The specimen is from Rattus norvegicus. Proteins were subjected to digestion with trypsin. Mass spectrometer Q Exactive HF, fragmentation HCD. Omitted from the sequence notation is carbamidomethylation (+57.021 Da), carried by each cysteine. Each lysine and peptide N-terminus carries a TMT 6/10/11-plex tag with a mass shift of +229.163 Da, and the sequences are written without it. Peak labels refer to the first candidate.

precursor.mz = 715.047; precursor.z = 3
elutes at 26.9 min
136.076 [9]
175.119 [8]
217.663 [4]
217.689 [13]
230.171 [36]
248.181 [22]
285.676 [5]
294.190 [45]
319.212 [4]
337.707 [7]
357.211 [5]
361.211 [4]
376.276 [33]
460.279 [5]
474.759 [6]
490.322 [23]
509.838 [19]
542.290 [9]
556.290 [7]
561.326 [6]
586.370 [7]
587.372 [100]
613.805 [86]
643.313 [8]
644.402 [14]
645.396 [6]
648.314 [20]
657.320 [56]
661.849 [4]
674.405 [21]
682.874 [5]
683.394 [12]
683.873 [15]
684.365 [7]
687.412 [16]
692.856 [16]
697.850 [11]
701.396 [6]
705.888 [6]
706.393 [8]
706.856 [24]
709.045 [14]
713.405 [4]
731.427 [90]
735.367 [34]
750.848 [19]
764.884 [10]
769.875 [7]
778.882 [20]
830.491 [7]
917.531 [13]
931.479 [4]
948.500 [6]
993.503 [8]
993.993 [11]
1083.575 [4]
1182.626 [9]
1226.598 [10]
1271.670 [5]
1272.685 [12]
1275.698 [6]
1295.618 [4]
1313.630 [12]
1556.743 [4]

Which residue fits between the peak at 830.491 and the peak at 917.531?
gap=87.040; residue=serine (S); residue mass=87.032

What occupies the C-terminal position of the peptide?
Lysine (K).

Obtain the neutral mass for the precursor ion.
2142.119 Da. Working: subtract the proton mass 1.00728 from the m/z, then multiply by 3.

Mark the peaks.
| m/z | ion |
|---|---|
| 376.276 | y1+ +K |
| 490.322 | y2+ +N |
| 587.372 | y3+ +P |
| 294.190 | y3++ |
| 674.405 | y4+ +S |
| 337.707 | y4++ |
| 731.427 | y5+ +G |
| 830.491 | y6+ +V |
| 917.531 | y7+ +S |
| 948.500 | b7+ |
| 474.759 | b7++ |
| 556.290 | b8++ +Y |
| 1226.598 | b9+ +D |
| 613.805 | b9++ |
| 1313.630 | b10+ +S |
| 657.320 | b10++ |
| 706.856 | b11++ +V |
| 735.367 | b12++ +G |
| 1556.743 | b13+ +S |
| 778.882 | b13++ |
| 285.676 | y3-NH3++ |
| 357.211 | y5-H2O++ |
| 931.479 | b7-NH3+ |
| 1295.618 | b10-H2O+ |
| 648.314 | b10-H2O++ |
| 697.850 | b11-H2O++ |
| 769.875 | b13-H2O++ |
| 709.045 | precursor-H2O+++ |
| 136.076 | immonium Y |
| 230.171 | tag ion |

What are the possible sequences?
RAETFGGYDSVGSPNK
Estimated confidence: 0.99

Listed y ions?
y1, y2, y3, y4, y5, y6 and y7.

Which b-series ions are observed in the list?
b7, b8, b9, b10, b11, b12 and b13.